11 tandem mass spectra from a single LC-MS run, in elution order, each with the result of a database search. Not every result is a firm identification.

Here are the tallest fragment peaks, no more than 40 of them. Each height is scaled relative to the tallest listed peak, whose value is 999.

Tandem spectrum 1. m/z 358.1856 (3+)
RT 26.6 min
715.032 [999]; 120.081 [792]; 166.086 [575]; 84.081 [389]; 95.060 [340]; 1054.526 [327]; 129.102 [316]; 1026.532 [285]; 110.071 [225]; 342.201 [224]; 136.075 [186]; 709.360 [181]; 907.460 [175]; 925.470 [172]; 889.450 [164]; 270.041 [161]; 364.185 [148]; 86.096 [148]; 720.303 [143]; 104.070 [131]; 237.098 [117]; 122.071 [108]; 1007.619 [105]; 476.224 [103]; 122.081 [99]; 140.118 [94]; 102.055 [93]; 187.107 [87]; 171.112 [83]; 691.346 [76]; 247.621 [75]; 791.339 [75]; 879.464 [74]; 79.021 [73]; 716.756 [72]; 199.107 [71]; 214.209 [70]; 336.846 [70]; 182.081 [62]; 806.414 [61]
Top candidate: TTQYSRAVF
Certainty: 0.60
Could also be: -
Fragment annotation:
120.081  immonium F
136.075  immonium Y
166.086  y1
879.464  a8
889.450  b8-18
907.460  b8

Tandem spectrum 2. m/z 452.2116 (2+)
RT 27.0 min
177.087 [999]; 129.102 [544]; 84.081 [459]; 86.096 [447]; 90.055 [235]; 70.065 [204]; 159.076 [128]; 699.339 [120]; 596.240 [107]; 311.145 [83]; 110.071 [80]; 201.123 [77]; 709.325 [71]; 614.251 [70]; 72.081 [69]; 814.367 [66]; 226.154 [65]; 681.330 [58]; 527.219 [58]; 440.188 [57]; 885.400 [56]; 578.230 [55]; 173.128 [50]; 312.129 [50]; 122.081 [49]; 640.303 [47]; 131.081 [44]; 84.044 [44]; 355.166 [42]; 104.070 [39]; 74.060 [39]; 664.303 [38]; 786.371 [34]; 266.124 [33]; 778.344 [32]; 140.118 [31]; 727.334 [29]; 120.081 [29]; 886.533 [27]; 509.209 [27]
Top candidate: SSHQSSLSA
Certainty: 0.99
Could also be: -
Source protein: Ubiquitin-associated protein 2 (UBAP2, Q5T6F2); Position in protein: 706-714; Organism: Homo sapiens
Fragment annotation:
84.044  immonium Q-17
86.096  immonium L/I
90.055  y1
110.071  immonium H
159.076  y2-18
173.128  internal-SL-28
177.087  y2
201.123  internal-SL
266.124  internal-HQ
312.129  b3
355.166  b7-18^2
440.188  b4
509.209  b5-18
527.219  b5
596.240  b6-18
614.251  b6
699.339  a7
709.325  b7-18
727.334  b7
786.371  a8
814.367  b8

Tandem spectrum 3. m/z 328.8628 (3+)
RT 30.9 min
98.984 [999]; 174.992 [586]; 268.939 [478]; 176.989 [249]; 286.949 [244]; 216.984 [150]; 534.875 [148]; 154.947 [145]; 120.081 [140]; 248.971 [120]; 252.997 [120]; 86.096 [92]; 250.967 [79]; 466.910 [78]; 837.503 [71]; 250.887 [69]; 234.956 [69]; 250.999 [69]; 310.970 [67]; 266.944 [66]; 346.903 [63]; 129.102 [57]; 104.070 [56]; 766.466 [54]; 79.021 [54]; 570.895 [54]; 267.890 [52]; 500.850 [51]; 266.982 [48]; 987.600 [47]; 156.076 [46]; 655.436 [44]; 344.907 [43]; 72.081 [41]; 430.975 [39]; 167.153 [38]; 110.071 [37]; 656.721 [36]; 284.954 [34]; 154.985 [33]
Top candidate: FAGGKLRVH
Certainty: 0.90
Could also be: -
Source protein: Transmembrane emp24 domain-containing protein 4 (TMED4, Q7Z7H5); Position in protein: 124-132; Organism: Homo sapiens
Fragment annotation:
72.081  immonium V
86.096  immonium L/I
110.071  immonium H
120.081  immonium F
156.076  y1
766.466  y7
837.503  y8

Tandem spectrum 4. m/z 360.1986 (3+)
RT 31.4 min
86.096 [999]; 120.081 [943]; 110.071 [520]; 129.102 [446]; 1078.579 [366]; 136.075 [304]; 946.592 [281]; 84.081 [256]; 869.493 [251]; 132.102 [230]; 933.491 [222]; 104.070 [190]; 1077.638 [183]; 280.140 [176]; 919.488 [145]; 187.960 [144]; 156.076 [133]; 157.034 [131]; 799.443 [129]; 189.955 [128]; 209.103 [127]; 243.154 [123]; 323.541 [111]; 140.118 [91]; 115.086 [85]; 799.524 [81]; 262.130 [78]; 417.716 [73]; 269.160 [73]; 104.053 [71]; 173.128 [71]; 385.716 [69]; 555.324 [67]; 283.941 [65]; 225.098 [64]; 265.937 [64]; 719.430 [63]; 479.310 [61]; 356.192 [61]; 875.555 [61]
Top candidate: HAAPFAKSHL
Certainty: 0.99
Could also be: -
Source protein: Nuclear pore complex protein Nup214 (NUP214, P35658); Position in protein: 1031-1040; Organism: Homo sapiens
Fragment annotation:
84.081  immonium K-17
86.096  immonium L/I
110.071  immonium H
120.081  immonium F
132.102  y1
209.103  b2
225.098  internal-SH
262.130  b3-18
269.160  y2
280.140  b3
356.192  y3
555.324  y5
799.443  y7
1078.579  parent

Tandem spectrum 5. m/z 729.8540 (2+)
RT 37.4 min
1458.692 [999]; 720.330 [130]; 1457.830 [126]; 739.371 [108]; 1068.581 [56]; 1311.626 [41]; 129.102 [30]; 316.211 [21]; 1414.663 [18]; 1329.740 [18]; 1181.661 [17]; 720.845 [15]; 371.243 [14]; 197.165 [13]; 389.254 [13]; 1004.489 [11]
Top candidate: YARDVDQRSTTF
Certainty: 0.60
Could also be: -
Fragment annotation:
720.330  b6
720.845  parent-18^2
739.371  y6
1004.489  b8
1458.692  parent

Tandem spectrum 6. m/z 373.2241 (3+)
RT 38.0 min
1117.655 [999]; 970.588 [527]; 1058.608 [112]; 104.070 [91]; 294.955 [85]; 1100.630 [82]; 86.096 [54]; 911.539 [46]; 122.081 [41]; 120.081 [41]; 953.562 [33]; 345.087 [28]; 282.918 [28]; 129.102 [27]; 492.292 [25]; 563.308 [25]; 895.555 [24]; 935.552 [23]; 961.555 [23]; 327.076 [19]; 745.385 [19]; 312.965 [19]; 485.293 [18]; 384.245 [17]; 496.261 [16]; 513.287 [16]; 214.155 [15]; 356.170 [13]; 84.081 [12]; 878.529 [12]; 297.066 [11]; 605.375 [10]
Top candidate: RAREILRGF
Certainty: 0.90
Could also be: -
Source protein: Retinal rod rhodopsin-sensitive cGMP 3',5'-cyclic phosphodiesterase subunit delta (PDE6D, O43924); Position in protein: 7-15; Organism: Homo sapiens
Fragment annotation:
86.096  immonium L/I
120.081  immonium F
384.245  b3
485.293  a4
492.292  y4
496.261  b4-17
513.287  b4
605.375  y5
878.529  b7-17
895.555  b7
935.552  b8-17
961.555  y8
1117.655  parent

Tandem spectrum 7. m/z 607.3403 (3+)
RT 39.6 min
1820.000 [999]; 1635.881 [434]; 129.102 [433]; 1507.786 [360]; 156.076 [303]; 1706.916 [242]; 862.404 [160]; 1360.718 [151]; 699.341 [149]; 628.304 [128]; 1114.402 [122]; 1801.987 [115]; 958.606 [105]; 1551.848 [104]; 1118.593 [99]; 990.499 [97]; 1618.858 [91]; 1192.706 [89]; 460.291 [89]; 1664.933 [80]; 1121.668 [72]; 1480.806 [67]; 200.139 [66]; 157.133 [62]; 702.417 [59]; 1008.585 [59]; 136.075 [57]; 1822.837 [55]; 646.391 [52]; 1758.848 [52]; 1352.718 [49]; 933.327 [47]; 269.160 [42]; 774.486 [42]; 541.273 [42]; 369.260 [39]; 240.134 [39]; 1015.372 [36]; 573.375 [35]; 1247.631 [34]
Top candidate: LAKFLEKKYASSANLH
Certainty: 0.99
Could also be: -
Source protein: Alpha-1-antiproteinase (SERPINA1, P34955); Position in protein: 294-309; Organism: Bos taurus
Fragment annotation:
136.075  immonium Y
156.076  y1
157.133  a2
200.139  internal-AK
269.160  y2
460.291  b4
541.273  y5
573.375  b5
628.304  y6
699.341  y7
702.417  b6
862.404  y8
958.606  b8
990.499  y9
1118.593  y10
1121.668  b9
1192.706  b10
1247.631  y11
1360.718  y12
1507.786  y13
1551.848  b14
1618.858  y14-17
1635.881  y14
1664.933  b15
1706.916  y15
1820.000  parent

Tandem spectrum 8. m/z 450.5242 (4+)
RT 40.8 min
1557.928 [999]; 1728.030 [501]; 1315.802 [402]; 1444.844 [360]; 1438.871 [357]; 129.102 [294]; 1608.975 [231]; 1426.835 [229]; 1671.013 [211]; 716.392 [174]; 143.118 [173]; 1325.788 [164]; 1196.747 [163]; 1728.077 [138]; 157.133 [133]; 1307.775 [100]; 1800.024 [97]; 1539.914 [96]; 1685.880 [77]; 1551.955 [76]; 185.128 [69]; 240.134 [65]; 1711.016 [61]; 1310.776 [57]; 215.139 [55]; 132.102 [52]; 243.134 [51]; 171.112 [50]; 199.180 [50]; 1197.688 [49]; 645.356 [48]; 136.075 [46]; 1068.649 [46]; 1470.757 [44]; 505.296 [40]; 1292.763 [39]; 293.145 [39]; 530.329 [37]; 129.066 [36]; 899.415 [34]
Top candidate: AGILESKRLNLVKEKT
Certainty: 0.90
Could also be: -
Source protein: Solute carrier family 15 member 4 (SLC15A4, Q8N697); Position in protein: 419-434; Organism: Homo sapiens
Fragment annotation:
129.066  b2
143.118  internal-GI-28
171.112  internal-GI
215.139  internal-LE-28
243.134  internal-LE
505.296  y4
1315.802  y11
1426.835  y12-18
1444.844  y12
1539.914  y13-18
1557.928  y13
1671.013  y14
1711.016  y15-17
1728.030  y15

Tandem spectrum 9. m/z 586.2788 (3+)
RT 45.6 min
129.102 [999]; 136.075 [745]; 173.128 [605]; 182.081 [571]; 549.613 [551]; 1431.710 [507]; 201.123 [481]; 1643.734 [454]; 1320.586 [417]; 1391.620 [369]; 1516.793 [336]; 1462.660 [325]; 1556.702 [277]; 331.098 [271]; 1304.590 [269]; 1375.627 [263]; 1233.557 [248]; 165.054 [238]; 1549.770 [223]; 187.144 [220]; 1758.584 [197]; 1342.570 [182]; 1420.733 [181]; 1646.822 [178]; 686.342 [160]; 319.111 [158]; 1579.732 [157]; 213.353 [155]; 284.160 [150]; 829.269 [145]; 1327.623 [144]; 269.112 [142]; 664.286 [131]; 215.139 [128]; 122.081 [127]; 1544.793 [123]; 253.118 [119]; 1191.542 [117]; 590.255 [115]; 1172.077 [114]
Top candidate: ISTLM[+15.9949]SDKQFHEAAY
Certainty: 0.90
Could also be: -
Source protein: Anion exchange protein 2 (SLC4A2, P04920); Position in protein: 576-590; Organism: Homo sapiens
Fragment annotation:
136.075  immonium Y
173.128  a2
182.081  y1
201.123  b2
253.118  y2
284.160  b3-18
590.255  y5
1342.570  y11
1556.702  y13
1579.732  y14-64
1643.734  y14

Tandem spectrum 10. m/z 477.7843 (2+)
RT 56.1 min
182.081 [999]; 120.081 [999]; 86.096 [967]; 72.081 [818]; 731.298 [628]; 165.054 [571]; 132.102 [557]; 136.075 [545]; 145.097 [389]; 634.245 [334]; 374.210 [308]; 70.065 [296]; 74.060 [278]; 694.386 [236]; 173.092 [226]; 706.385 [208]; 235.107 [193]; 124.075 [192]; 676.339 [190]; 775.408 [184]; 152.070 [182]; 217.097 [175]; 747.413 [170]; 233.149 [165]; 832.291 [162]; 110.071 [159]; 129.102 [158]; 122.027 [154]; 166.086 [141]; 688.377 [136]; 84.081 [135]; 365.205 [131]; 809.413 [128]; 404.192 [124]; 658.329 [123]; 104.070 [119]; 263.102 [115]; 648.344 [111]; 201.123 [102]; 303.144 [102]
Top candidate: TATVHITVL
Certainty: 0.80
Could also be: -
Fragment annotation:
72.081  immonium V
74.060  a1
86.096  immonium L/I
110.071  immonium H
132.102  y1
145.097  a2
173.092  b2
706.385  b7-18

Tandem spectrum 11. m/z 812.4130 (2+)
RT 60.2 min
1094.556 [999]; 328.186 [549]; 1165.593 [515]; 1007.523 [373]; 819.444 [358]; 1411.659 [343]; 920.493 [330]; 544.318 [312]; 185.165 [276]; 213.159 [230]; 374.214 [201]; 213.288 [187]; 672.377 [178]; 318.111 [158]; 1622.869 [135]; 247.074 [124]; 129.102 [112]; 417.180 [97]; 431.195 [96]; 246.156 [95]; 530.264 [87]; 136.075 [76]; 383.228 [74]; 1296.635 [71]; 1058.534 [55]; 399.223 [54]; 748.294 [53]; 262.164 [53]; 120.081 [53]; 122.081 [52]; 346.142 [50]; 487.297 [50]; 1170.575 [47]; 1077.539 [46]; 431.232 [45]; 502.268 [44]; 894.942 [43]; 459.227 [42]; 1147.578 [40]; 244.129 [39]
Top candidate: IVDMASSTFQGIQRA
Certainty: 0.99
Could also be: -
Source protein: Intermembrane lipid transfer protein VPS13C (VPS13C, Q709C8); Position in protein: 3570-3584; Organism: Homo sapiens
Fragment annotation:
120.081  immonium F
185.165  a2
213.159  b2
246.156  y2
247.074  internal-DM
318.111  internal-DMA
328.186  b3
346.142  internal-VDM
374.214  y3
417.180  internal-VDMA
431.232  a4
459.227  b4
487.297  y4
502.268  a5
530.264  b5
544.318  y5
672.377  y6
819.444  y7
920.493  y8
1007.523  y9
1077.539  y10-17
1094.556  y10
1147.578  y11-18
1165.593  y11
1296.635  y12
1411.659  y13

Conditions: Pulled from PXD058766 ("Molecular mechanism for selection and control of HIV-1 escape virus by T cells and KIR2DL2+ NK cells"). Species listed for the study: Homo sapiens and Human immunodeficiency virus 1. The sample: strain: CD4.221-C*12:02; material: B lymphoblastoid cells; treatment: HIV-1 NL4-3 infection; genotype: virus wild type; time: 3 days post infection; extract: HLA class I peptides (W6/32 immunoprecipitation); fraction: odd fraction pool. Digestion: none; peptides measured without protease treatment. Analysis was carried out on Q Exactive HF.